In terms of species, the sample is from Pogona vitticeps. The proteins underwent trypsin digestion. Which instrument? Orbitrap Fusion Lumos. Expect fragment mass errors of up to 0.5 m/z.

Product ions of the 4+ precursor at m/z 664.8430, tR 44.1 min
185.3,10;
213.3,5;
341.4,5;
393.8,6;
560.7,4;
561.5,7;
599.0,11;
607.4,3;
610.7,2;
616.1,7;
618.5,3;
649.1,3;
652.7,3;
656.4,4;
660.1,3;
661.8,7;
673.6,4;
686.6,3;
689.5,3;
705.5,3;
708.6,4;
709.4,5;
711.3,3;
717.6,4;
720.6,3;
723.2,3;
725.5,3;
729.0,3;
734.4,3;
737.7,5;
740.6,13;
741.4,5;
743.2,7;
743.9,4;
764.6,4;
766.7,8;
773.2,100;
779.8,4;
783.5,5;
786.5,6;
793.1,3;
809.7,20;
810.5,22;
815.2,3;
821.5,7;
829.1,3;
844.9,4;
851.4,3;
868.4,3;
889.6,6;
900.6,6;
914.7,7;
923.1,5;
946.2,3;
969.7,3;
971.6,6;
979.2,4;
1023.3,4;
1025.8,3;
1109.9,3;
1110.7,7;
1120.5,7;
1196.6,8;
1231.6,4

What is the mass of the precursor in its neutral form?
Taking the proton mass 1.00728 off the m/z and then multiplying by 4 gives 2655.343 Da.

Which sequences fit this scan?
VIQPPAC(cam)LGGSKHDPQAGGPAEKTGLA, 0.99

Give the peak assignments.
689.5 y7, 786.5 y8, 900.6 y10, 971.6 y11, 1196.6 y13, 599.0 y13++, 656.4 y14++, 889.6 y19++, 946.2 y20++, 740.6 y23+++, 213.3 b2, 341.4 b3, 673.6 b13++, 809.7 y25-H2O+++, 185.3 a2

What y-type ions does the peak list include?
y7, y8, y10, y11, y13, y14, y19, y20 and y23.

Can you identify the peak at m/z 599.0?
The ion observed at m/z 599.0 is y13++. It represents the last 13 residues (PQAGGPAEKTGLA), charge 2+.

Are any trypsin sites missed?
2, namely after K12 and K23.

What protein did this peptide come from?
BolA-like protein 1 (BOLA1, A0A6J0TZN9), residues 124 to 150.